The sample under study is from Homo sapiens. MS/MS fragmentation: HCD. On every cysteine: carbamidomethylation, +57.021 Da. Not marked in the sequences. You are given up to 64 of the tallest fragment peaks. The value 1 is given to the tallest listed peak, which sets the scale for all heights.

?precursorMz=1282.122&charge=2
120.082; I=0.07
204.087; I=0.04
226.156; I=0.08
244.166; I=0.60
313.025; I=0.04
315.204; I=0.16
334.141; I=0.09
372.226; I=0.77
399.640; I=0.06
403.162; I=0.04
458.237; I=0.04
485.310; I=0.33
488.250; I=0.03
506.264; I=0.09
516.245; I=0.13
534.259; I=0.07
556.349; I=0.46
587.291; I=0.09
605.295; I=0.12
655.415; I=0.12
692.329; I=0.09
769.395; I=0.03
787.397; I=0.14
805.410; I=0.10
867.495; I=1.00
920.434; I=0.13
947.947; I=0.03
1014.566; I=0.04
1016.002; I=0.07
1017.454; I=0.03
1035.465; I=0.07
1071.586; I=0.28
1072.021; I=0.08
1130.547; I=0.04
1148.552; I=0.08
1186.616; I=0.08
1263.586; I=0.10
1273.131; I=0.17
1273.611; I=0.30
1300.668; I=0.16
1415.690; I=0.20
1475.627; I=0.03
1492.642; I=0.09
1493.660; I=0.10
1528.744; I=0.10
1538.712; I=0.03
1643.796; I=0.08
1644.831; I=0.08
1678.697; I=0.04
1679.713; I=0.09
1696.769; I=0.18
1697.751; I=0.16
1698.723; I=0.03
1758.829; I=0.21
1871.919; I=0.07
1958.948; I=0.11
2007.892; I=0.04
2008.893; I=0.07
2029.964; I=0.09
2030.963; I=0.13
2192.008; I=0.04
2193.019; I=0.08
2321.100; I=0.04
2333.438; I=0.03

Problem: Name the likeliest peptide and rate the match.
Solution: FGESIASLDDLDNDGFPDVAIGAPK - 0.99

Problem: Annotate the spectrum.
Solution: 120.08 = Imm-F, 226.16 = y2-H2O+, 244.17 = y2+, 315.20 = y3+, 334.14 = b3+, 372.23 = y4+, 403.16 = b4-H2O+, 485.31 = y5+, 506.26 = a5+, 516.25 = b5-H2O+, 534.26 = b5+, 556.35 = y6+, 587.29 = b6-H2O+, 605.30 = b6+, 655.42 = y7+, 692.33 = b7+, 787.40 = b8-H2O+, 805.41 = b8+, 867.50 = y9+, 920.43 = b9+, 1014.57 = y10+, 1017.45 = b10-H2O+, 1035.47 = b10+, 1071.59 = y11+, 1130.55 = b11-H2O+, 1148.55 = b11+, 1186.62 = y12+, 1263.59 = b12+, 1273.61 = precursor-NH3++, 1300.67 = y13+, 1415.69 = y14+, 1475.63 = b14-NH3+, 1492.64 = b14+, 1643.80 = y16+, 1679.71 = b16-NH3+, 1758.83 = y17+, 1871.92 = y18+, 1958.95 = y19+, 2007.89 = b19+, 2008.89 = b19+ isotope, 2029.96 = y20+, 2030.96 = y20+ isotope, 2192.01 = b21+, 2193.02 = b21+ isotope

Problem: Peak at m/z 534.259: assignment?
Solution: For m/z 534.259, the assignment is b5+: the first 5 residues (FGESI), charge 1+.